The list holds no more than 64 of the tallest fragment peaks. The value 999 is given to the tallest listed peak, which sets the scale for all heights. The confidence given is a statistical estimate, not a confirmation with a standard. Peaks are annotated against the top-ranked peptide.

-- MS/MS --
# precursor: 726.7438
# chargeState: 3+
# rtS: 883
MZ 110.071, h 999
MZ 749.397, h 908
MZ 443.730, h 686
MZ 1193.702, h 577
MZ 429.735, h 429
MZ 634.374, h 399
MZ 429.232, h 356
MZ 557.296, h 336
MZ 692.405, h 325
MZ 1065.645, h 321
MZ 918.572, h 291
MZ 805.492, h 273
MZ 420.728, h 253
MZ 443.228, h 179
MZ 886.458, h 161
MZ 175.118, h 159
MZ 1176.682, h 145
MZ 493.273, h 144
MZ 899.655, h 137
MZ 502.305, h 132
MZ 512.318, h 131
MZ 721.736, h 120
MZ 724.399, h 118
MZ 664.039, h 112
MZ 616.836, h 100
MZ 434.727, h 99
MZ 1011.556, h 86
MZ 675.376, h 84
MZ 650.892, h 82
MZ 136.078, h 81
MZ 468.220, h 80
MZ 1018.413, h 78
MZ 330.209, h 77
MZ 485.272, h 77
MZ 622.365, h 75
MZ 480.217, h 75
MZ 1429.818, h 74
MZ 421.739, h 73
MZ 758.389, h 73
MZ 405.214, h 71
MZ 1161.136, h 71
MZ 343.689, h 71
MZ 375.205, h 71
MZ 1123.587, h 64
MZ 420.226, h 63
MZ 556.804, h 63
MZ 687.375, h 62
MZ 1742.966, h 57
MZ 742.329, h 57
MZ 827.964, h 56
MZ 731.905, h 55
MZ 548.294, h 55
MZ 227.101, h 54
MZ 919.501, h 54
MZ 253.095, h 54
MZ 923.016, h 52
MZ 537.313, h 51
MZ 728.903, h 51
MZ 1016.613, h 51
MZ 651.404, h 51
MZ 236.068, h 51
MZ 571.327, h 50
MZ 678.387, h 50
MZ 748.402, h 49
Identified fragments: y1 +R = 175.118; y5 = 692.405; y6 +I = 805.492; y7 +L = 918.572; y8 +F = 1065.645; y9 +Q = 1193.702; y11 +HV = 1429.818; b3 +(tmtpro)-LTD = 634.374; b4 +D = 749.397; b5 +H = 886.458; b5 2+ = 443.730; b6 2+ +V = 493.273; b7 2+ +Q = 557.296; b9 2+ +FL = 687.375; y4-NH3 = 512.318; y5-NH3 = 675.376; y9-NH3 = 1176.682; b5-H2O 2+ = 434.727; b7-H2O 2+ = 548.294; internal-DH = 253.095; internal-VQF = 375.205; internal-IYQ = 405.214; internal-DHVQ = 480.217; internal-QFLI = 502.305; immonium H = 110.071; immonium Y = 136.078
First choice: (tmtpro)-LTDDHVQFLIYQILR
Conf.: 99%
Molecular formula: C95[13C]7H161N23[15N]2O27
Precursor mass error: -3.4 ppm
Backbone bonds with an ion: 9 of 14
Source protein: Mitogen-activated protein kinase 14 (MAPK14, Q16539)
Residues: 122-136
Organism: Homo sapiens
Neutral mass: 2177.210 Da
Residues the ladder does not order: L1-D3, Y11-L14

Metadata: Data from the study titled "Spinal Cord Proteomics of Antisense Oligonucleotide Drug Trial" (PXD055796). The sample analysed here came from Homo sapiens. Sample details: run type: fraction series; material: spinal cord tissue; extract: high-pH reversed-phase peptide fraction; fraction: 28. Protein cleavage by trypsin. The measurements used Orbitrap Astral as the mass spectrometer and HCD for fragmentation.